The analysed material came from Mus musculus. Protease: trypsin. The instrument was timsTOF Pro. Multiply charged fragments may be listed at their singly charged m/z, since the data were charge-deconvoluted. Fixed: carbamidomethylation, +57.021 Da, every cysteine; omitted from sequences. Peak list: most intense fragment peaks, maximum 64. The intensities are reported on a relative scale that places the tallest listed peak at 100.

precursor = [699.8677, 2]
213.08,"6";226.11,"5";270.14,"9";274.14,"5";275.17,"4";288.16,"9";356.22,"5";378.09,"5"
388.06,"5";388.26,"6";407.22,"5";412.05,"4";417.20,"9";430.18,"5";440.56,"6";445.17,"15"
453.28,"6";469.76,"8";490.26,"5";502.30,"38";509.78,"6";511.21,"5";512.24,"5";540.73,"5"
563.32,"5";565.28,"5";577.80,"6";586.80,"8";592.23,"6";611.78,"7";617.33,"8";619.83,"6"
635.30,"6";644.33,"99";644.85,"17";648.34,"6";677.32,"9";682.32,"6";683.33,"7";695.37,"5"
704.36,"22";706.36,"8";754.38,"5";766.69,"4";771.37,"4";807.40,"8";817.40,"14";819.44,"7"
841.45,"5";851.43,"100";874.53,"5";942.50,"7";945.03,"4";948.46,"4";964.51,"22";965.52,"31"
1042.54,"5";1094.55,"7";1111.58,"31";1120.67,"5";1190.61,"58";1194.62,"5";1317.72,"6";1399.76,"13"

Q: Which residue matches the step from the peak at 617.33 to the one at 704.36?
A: The interval measures 87.03 and matches serine (S), residue mass 87.03.

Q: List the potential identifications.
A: STVFLFSDNQIK
Chance of being right: 99%

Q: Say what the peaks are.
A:
- 851.43: y7
- 502.30: y4
- 1111.58: y9
- 704.36: y6
- 964.51: y8
- 445.17: int(SDNQ)
- 288.16: b3
- 270.14: b3-H2O
- 617.33: y5
- 1094.55: y9-NH3
- 388.26: y3
- 695.37: b6

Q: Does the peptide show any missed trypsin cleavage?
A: No site was missed.

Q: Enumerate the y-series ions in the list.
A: y3, y4, y5, y6, y7, y8 and y9.

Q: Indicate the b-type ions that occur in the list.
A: b3 and b6.

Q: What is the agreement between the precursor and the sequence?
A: The expected m/z is 699.8668, making the error +1.3 ppm.